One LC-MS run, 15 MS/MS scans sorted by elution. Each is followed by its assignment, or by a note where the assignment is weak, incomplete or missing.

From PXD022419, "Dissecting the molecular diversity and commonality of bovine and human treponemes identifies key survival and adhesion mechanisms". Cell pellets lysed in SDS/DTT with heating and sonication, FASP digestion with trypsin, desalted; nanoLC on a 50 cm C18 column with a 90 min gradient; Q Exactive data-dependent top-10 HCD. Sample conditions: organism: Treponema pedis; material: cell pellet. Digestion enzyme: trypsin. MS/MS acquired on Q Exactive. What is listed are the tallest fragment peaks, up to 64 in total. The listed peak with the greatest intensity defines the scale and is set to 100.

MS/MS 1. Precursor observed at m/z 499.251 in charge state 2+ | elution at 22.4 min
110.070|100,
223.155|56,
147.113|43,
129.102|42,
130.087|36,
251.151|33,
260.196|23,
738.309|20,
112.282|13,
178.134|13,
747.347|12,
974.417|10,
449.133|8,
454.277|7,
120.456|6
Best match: HLGEEGDIK 0.80
Peak labels:
110.070|100 = immonium H,
223.155|56 = a2,
147.113|43 = y1,
129.102|42 = y1-H2O,
130.087|36 = y1-NH3,
251.151|33 = b2,
260.196|23 = y2,
738.309|20 = b7,
112.282|13 = ?,
178.134|13 = ?,
747.347|12 = y7,
974.417|10 = ?,
449.133|8 = ?,
454.277|7 = ?,
120.456|6 = ?

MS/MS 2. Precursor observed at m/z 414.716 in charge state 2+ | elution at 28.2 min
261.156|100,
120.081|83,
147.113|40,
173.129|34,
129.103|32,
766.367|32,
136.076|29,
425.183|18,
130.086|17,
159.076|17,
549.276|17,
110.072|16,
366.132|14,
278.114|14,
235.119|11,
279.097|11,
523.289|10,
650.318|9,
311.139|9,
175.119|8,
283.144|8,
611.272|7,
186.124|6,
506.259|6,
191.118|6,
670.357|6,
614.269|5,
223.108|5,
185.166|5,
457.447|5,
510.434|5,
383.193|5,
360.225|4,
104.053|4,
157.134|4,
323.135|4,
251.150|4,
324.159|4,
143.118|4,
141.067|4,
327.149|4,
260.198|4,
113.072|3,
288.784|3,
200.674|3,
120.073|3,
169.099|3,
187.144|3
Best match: SAFYNVK 0.80
Peak labels:
261.156|100 = ?,
120.081|83 = immonium F,
147.113|40 = y1,
173.129|34 = ?,
129.103|32 = y1-H2O,
766.367|32 = ?,
136.076|29 = immonium Y,
425.183|18 = internal FYN,
130.086|17 = y1-NH3,
159.076|17 = b2,
549.276|17 = ?,
110.072|16 = ?,
366.132|14 = ?,
278.114|14 = ?,
235.119|11 = ?,
279.097|11 = ?,
523.289|10 = y4,
650.318|9 = ?,
311.139|9 = ?,
175.119|8 = ?,
283.144|8 = ?,
611.272|7 = ?,
186.124|6 = ?,
506.259|6 = y4-NH3,
191.118|6 = ?,
670.357|6 = y5,
614.269|5 = ?,
223.108|5 = ?,
185.166|5 = ?,
457.447|5 = ?,
510.434|5 = ?,
383.193|5 = ?,
360.225|4 = y3,
104.053|4 = ?,
157.134|4 = ?,
323.135|4 = ?,
251.150|4 = ?,
324.159|4 = ?,
143.118|4 = ?,
141.067|4 = b2-H2O,
327.149|4 = ?,
260.198|4 = ?,
113.072|3 = ?,
288.784|3 = ?,
200.674|3 = ?,
120.073|3 = ?,
169.099|3 = ?,
187.144|3 = ?

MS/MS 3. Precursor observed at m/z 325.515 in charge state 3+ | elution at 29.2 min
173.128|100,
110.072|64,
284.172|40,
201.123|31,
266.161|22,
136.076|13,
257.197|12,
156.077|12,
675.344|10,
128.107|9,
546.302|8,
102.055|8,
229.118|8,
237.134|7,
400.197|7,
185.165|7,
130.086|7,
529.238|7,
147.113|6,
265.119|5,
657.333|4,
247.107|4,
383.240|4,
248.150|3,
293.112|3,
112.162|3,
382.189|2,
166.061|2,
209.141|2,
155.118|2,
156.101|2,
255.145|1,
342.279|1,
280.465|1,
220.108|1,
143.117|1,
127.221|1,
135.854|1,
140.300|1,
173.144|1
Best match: no peptide assigned

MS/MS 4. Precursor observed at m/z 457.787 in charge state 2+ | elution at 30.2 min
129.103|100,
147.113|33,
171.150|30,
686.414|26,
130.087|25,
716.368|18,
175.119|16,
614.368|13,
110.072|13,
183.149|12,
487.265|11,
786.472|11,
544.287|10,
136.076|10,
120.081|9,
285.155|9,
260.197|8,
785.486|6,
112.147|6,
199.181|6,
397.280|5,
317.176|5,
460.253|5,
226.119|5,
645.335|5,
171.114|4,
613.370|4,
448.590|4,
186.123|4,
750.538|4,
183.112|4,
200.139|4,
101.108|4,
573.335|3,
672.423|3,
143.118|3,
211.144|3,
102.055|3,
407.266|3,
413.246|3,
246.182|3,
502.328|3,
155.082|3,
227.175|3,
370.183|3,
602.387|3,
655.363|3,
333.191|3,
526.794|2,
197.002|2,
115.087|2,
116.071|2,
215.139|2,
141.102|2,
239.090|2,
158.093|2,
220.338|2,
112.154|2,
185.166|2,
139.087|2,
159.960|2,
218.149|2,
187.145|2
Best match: KNGLIEIK 0.80
Peak labels:
129.103|100 = y1-H2O,
147.113|33 = y1,
171.150|30 = ?,
686.414|26 = ?,
130.087|25 = y1-NH3,
716.368|18 = ?,
175.119|16 = ?,
614.368|13 = ?,
110.072|13 = ?,
183.149|12 = ?,
487.265|11 = ?,
786.472|11 = y7,
544.287|10 = ?,
136.076|10 = ?,
120.081|9 = ?,
285.155|9 = ?,
260.197|8 = y2,
785.486|6 = ?,
112.147|6 = ?,
199.181|6 = ?,
397.280|5 = ?,
317.176|5 = ?,
460.253|5 = ?,
226.119|5 = b2-NH3,
645.335|5 = ?,
171.114|4 = ?,
613.370|4 = ?,
448.590|4 = ?,
186.123|4 = ?,
750.538|4 = ?,
183.112|4 = ?,
200.139|4 = ?,
101.108|4 = a1,
573.335|3 = ?,
672.423|3 = y6,
143.118|3 = ?,
211.144|3 = ?,
102.055|3 = immonium E,
407.266|3 = ?,
413.246|3 = b4,
246.182|3 = ?,
502.328|3 = y4,
155.082|3 = ?,
227.175|3 = ?,
370.183|3 = ?,
602.387|3 = ?,
655.363|3 = ?,
333.191|3 = ?,
526.794|2 = ?,
197.002|2 = ?,
115.087|2 = ?,
116.071|2 = ?,
215.139|2 = ?,
141.102|2 = ?,
239.090|2 = ?,
158.093|2 = ?,
220.338|2 = ?,
112.154|2 = ?,
185.166|2 = ?,
139.087|2 = ?,
159.960|2 = ?,
218.149|2 = ?,
187.145|2 = ?

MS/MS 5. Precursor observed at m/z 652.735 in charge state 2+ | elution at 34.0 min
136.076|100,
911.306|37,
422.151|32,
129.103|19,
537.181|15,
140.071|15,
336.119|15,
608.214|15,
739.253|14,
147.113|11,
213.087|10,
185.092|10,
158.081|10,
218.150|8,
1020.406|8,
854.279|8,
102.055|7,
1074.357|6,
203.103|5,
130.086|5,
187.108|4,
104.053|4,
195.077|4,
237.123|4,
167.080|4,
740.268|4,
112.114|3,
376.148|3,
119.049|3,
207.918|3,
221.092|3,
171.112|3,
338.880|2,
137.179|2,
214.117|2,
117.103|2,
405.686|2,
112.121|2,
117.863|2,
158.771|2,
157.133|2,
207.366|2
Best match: unidentified

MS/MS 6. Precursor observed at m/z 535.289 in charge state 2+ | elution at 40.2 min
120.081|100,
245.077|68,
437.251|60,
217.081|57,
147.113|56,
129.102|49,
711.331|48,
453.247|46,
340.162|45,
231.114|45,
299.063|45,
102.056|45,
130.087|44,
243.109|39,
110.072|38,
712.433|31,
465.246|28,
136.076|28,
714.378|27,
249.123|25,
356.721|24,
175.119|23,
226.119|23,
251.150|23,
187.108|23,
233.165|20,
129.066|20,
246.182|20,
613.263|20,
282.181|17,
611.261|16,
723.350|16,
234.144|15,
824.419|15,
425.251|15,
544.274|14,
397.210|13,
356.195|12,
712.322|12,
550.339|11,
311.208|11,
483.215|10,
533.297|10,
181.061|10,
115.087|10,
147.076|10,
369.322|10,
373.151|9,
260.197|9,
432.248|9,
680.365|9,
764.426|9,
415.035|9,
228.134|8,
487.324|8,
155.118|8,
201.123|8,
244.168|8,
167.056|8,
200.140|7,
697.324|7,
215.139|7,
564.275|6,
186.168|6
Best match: AGNLAVFYSK 0.95
Calculated monoisotopic mass: 1068.5604 Da
Bonds covered: 7 of 9
Peak labels:
120.081|100 = immonium F,
245.077|68 = ?,
437.251|60 = ?,
217.081|57 = ?,
147.113|56 = y1,
129.102|49 = y1-H2O,
711.331|48 = ?,
453.247|46 = ?,
340.162|45 = ?,
231.114|45 = ?,
299.063|45 = ?,
102.056|45 = ?,
130.087|44 = y1-NH3,
243.109|39 = b3,
110.072|38 = ?,
712.433|31 = ?,
465.246|28 = ?,
136.076|28 = immonium Y,
714.378|27 = y6,
249.123|25 = ?,
356.721|24 = ?,
175.119|23 = ?,
226.119|23 = ?,
251.150|23 = ?,
187.108|23 = ?,
233.165|20 = ?,
129.066|20 = b2,
246.182|20 = ?,
613.263|20 = ?,
282.181|17 = ?,
611.261|16 = ?,
723.350|16 = ?,
234.144|15 = y2,
824.419|15 = ?,
425.251|15 = ?,
544.274|14 = y4,
397.210|13 = y3,
356.195|12 = b4,
712.322|12 = ?,
550.339|11 = ?,
311.208|11 = ?,
483.215|10 = ?,
533.297|10 = ?,
181.061|10 = ?,
115.087|10 = ?,
147.076|10 = ?,
369.322|10 = ?,
373.151|9 = ?,
260.197|9 = ?,
432.248|9 = ?,
680.365|9 = ?,
764.426|9 = ?,
415.035|9 = ?,
228.134|8 = ?,
487.324|8 = ?,
155.118|8 = ?,
201.123|8 = ?,
244.168|8 = ?,
167.056|8 = ?,
200.140|7 = ?,
697.324|7 = ?,
215.139|7 = ?,
564.275|6 = ?,
186.168|6 = ?

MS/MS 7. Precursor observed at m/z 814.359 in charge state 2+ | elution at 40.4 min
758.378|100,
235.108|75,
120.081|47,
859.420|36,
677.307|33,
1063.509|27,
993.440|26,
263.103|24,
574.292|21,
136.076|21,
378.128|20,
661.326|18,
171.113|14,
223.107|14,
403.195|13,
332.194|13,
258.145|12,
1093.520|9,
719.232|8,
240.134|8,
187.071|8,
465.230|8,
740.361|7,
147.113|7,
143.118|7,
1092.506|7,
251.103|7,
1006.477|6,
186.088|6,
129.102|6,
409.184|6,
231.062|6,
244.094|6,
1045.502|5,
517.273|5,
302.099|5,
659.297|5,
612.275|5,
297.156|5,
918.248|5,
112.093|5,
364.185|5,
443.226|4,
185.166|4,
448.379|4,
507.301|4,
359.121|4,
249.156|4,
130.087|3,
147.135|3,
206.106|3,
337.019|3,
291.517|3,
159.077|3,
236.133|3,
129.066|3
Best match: EGDGWKVVSSEM[+15.9949]C[+57.0215]K 0.30
Peak labels:
758.378|100 = ?,
235.108|75 = ?,
120.081|47 = ?,
859.420|36 = ?,
677.307|33 = ?,
1063.509|27 = ?,
993.440|26 = ?,
263.103|24 = ?,
574.292|21 = ?,
136.076|21 = ?,
378.128|20 = ?,
661.326|18 = ?,
171.113|14 = ?,
223.107|14 = ?,
403.195|13 = ?,
332.194|13 = ?,
258.145|12 = ?,
1093.520|9 = ?,
719.232|8 = ?,
240.134|8 = ?,
187.071|8 = b2,
465.230|8 = ?,
740.361|7 = ?,
147.113|7 = y1,
143.118|7 = ?,
1092.506|7 = ?,
251.103|7 = ?,
1006.477|6 = ?,
186.088|6 = ?,
129.102|6 = y1-H2O,
409.184|6 = ?,
231.062|6 = ?,
244.094|6 = ?,
1045.502|5 = b10,
517.273|5 = ?,
302.099|5 = b3,
659.297|5 = ?,
612.275|5 = ?,
297.156|5 = ?,
918.248|5 = ?,
112.093|5 = ?,
364.185|5 = ?,
443.226|4 = ?,
185.166|4 = ?,
448.379|4 = ?,
507.301|4 = ?,
359.121|4 = b4,
249.156|4 = ?,
130.087|3 = y1-NH3,
147.135|3 = ?,
206.106|3 = ?,
337.019|3 = ?,
291.517|3 = ?,
159.077|3 = a2,
236.133|3 = ?,
129.066|3 = ?

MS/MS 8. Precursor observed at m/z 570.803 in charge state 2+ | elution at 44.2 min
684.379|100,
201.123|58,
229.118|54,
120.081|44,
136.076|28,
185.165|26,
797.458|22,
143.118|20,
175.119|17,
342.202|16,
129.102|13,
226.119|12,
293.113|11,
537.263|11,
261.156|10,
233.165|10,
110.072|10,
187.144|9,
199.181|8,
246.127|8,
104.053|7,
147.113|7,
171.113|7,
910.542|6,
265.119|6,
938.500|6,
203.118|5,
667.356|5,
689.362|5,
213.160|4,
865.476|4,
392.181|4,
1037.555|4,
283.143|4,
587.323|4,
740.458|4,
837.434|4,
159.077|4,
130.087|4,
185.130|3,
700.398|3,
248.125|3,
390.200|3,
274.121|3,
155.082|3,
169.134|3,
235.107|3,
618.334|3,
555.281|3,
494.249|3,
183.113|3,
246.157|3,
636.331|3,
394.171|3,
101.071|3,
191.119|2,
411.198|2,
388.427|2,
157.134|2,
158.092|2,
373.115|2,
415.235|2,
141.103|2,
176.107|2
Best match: LVYEVFENK 0.80
Peak labels:
684.379|100 = ?,
201.123|58 = ?,
229.118|54 = ?,
120.081|44 = immonium F,
136.076|28 = immonium Y,
185.165|26 = a2,
797.458|22 = ?,
143.118|20 = ?,
175.119|17 = ?,
342.202|16 = ?,
129.102|13 = y1-H2O,
226.119|12 = ?,
293.113|11 = ?,
537.263|11 = y4,
261.156|10 = y2,
233.165|10 = ?,
110.072|10 = ?,
187.144|9 = ?,
199.181|8 = ?,
246.127|8 = ?,
104.053|7 = ?,
147.113|7 = y1,
171.113|7 = ?,
910.542|6 = ?,
265.119|6 = ?,
938.500|6 = ?,
203.118|5 = ?,
667.356|5 = ?,
689.362|5 = ?,
213.160|4 = b2,
865.476|4 = ?,
392.181|4 = internal VYE,
1037.555|4 = ?,
283.143|4 = ?,
587.323|4 = ?,
740.458|4 = ?,
837.434|4 = ?,
159.077|4 = ?,
130.087|4 = y1-NH3,
185.130|3 = ?,
700.398|3 = ?,
248.125|3 = ?,
390.200|3 = y3,
274.121|3 = ?,
155.082|3 = ?,
169.134|3 = ?,
235.107|3 = ?,
618.334|3 = y5-H2O,
555.281|3 = ?,
494.249|3 = ?,
183.113|3 = ?,
246.157|3 = ?,
636.331|3 = y5,
394.171|3 = ?,
101.071|3 = ?,
191.119|2 = ?,
411.198|2 = ?,
388.427|2 = ?,
157.134|2 = ?,
158.092|2 = ?,
373.115|2 = ?,
415.235|2 = ?,
141.103|2 = ?,
176.107|2 = ?
Likely interfering peptide: DIIIPQANVR, 2+, precursor 569.83. Ions: 175.119 is y1, 229.118 is b2, 342.202 is b3, 587.323 is y5, 684.379 is y6, 797.458 is y7, 865.476 is b8, 910.542 is y8

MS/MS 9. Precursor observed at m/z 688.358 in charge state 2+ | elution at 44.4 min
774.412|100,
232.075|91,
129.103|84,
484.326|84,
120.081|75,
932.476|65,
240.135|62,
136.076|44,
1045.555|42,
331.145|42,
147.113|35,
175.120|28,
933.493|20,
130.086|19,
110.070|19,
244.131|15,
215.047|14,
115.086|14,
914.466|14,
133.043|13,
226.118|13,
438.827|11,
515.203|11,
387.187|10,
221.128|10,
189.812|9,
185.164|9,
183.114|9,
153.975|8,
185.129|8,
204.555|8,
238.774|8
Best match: AC[+57.0215]VLGTPPYIER 0.90
Calculated monoisotopic mass: 1374.6966 Da
Bonds covered: 5 of 11
Peak labels:
774.412|100 = y6,
232.075|91 = b2,
129.103|84 = ?,
484.326|84 = ?,
120.081|75 = ?,
932.476|65 = y8,
240.135|62 = ?,
136.076|44 = immonium Y,
1045.555|42 = y9,
331.145|42 = b3,
147.113|35 = ?,
175.120|28 = y1,
933.493|20 = ?,
130.086|19 = ?,
110.070|19 = ?,
244.131|15 = ?,
215.047|14 = ?,
115.086|14 = ?,
914.466|14 = y8-H2O,
133.043|13 = immonium C(cam),
226.118|13 = ?,
438.827|11 = ?,
515.203|11 = ?,
387.187|10 = ?,
221.128|10 = ?,
189.812|9 = ?,
185.164|9 = ?,
183.114|9 = ?,
153.975|8 = ?,
185.129|8 = ?,
204.555|8 = ?,
238.774|8 = ?

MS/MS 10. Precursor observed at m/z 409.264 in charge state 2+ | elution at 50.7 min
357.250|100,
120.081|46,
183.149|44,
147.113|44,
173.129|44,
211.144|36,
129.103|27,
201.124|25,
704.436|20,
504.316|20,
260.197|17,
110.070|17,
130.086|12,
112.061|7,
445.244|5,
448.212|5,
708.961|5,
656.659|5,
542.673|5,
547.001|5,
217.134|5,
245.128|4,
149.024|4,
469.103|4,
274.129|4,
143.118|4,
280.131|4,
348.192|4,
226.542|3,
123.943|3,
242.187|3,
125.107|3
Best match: LSFPILK 0.45; ISFPIIK 0.45
The I/L forms fit the peaks equally well.
Peak labels (best match):
357.250|100 = ?,
120.081|46 = immonium F,
183.149|44 = internal PI-CO,
147.113|44 = y1,
173.129|44 = a2,
211.144|36 = internal PI,
129.103|27 = y1-H2O,
201.124|25 = b2,
704.436|20 = y6,
504.316|20 = ?,
260.197|17 = y2,
110.070|17 = ?,
130.086|12 = y1-NH3,
112.061|7 = ?,
445.244|5 = b4,
448.212|5 = ?,
708.961|5 = ?,
656.659|5 = ?,
542.673|5 = ?,
547.001|5 = ?,
217.134|5 = internal FP-CO,
245.128|4 = internal FP,
149.024|4 = ?,
469.103|4 = ?,
274.129|4 = ?,
143.118|4 = ?,
280.131|4 = ?,
348.192|4 = b3,
226.542|3 = ?,
123.943|3 = ?,
242.187|3 = y2-H2O,
125.107|3 = ?

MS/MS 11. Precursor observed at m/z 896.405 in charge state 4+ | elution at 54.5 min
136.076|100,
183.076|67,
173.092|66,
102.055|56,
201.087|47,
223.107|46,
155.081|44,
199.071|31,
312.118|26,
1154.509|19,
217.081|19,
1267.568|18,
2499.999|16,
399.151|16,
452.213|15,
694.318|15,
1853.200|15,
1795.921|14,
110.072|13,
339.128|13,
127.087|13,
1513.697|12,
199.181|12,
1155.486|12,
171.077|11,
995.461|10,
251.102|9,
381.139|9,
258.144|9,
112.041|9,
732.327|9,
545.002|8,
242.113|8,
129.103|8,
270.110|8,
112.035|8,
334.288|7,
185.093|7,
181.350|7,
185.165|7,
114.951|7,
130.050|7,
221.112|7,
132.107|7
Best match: no reliable match

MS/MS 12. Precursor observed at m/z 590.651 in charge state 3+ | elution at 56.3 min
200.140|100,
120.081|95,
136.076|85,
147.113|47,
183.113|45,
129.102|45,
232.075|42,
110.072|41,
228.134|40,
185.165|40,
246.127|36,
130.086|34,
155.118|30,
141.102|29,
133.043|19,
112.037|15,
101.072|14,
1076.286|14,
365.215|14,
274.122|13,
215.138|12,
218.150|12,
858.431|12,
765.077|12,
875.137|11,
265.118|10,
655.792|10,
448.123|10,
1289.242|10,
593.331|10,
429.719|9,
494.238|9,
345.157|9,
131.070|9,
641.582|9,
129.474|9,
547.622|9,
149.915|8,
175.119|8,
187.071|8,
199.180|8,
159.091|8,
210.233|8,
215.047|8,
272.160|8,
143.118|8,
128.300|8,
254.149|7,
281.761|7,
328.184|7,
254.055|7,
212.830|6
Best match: NLAC[+57.0215]IINLHQIDFAK 0.85
Calculated monoisotopic mass: 1768.9294 Da
Bonds covered: 5 of 14
Peak labels:
200.140|100 = a2,
120.081|95 = immonium F,
136.076|85 = ?,
147.113|47 = y1,
183.113|45 = y3^2+,
129.102|45 = y1-H2O,
232.075|42 = internal AC[+57.0215],
110.072|41 = immonium H,
228.134|40 = b2,
185.165|40 = ?,
246.127|36 = internal C[+57.0215]I-CO,
130.086|34 = y1-NH3,
155.118|30 = ?,
141.102|29 = ?,
133.043|19 = immonium C(cam),
112.037|15 = ?,
101.072|14 = immonium Q,
1076.286|14 = ?,
365.215|14 = y3,
274.122|13 = internal C[+57.0215]I,
215.138|12 = ?,
218.150|12 = y2,
858.431|12 = ?,
765.077|12 = ?,
875.137|11 = ?,
265.118|10 = ?,
655.792|10 = ?,
448.123|10 = ?,
1289.242|10 = ?,
593.331|10 = y5,
429.719|9 = ?,
494.238|9 = internal HQID,
345.157|9 = internal LAC[+57.0215],
131.070|9 = ?,
641.582|9 = ?,
129.474|9 = ?,
547.622|9 = ?,
149.915|8 = ?,
175.119|8 = ?,
187.071|8 = ?,
199.180|8 = ?,
159.091|8 = ?,
210.233|8 = ?,
215.047|8 = ?,
272.160|8 = ?,
143.118|8 = ?,
128.300|8 = ?,
254.149|7 = ?,
281.761|7 = ?,
328.184|7 = ?,
254.055|7 = ?,
212.830|6 = ?

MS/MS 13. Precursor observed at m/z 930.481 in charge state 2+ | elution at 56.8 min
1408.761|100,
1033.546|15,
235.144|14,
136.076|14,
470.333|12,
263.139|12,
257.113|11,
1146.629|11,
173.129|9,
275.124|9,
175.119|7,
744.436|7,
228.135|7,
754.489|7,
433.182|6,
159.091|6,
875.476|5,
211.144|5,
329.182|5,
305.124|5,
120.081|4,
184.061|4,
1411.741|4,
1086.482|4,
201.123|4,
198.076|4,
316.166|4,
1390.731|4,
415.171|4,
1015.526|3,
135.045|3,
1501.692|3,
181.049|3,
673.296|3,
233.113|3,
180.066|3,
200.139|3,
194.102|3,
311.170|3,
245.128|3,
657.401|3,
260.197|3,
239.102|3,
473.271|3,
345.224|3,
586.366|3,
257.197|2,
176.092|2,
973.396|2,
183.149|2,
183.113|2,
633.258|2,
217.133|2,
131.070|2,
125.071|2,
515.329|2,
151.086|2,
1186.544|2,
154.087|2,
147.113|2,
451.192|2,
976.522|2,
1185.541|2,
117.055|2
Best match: not identified

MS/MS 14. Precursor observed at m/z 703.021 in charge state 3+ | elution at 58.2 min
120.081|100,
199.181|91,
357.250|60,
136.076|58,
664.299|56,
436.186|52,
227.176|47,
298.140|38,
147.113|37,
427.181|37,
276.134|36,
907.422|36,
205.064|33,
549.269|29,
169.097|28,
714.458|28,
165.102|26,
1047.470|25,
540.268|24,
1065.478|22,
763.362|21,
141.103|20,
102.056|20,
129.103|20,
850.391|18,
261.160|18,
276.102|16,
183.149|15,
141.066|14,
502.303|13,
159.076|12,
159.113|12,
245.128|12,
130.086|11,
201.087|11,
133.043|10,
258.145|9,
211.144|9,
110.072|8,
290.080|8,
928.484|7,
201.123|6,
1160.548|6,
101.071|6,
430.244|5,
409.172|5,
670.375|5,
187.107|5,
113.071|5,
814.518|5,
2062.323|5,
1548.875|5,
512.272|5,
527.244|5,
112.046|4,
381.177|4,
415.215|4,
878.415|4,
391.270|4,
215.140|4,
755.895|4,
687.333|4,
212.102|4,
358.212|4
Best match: not identified
A peptide near this m/z would explain some peaks: LIFQPAEELGTGSVDIC[+57.0215]EK, 3+, precursor 702.69. Ions: 147.113 is y1, 227.176 is b2, 436.186 is y3, 502.303 is b4, 549.269 is y4, 664.299 is y5, 763.362 is y6, 907.422 is y8

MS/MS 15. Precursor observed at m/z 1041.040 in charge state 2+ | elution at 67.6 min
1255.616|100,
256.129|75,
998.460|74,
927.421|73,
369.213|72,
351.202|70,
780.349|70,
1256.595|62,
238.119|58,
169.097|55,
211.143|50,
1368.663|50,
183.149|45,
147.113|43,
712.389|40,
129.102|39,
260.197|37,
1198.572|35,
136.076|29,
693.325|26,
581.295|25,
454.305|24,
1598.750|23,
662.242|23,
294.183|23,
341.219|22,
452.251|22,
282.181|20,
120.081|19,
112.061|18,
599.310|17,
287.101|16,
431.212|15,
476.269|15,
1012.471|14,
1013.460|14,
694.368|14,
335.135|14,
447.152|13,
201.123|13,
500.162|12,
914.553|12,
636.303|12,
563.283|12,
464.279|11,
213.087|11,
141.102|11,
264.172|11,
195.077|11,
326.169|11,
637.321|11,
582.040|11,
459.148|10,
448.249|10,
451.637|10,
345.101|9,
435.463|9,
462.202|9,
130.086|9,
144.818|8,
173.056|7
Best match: no reliable match